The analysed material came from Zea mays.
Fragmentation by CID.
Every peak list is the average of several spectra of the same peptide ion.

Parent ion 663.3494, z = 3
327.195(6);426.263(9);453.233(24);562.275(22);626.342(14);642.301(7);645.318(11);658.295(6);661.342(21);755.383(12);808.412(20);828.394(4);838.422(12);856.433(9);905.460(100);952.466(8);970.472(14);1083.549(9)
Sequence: IAAAVAEETNLPFVTAENK
Reliability: confident, 99%
Modifications: none
Elemental formula: C88H142N22O30
Explained intensity: 94%
Bond coverage: 10 of 18
Peak assignments: 562.275 [y5], 661.342 [y6], 808.412 [y7], 905.460 [y8], 453.233 [y8(2+)], 327.195 [b4], 426.263 [b5], 626.342 [b7], 755.383 [b8], 856.433 [b9], 970.472 [b10], 1083.549 [b11], 838.422 [b9-18], 952.466 [b10-18], 645.318 [internal PFVTAE]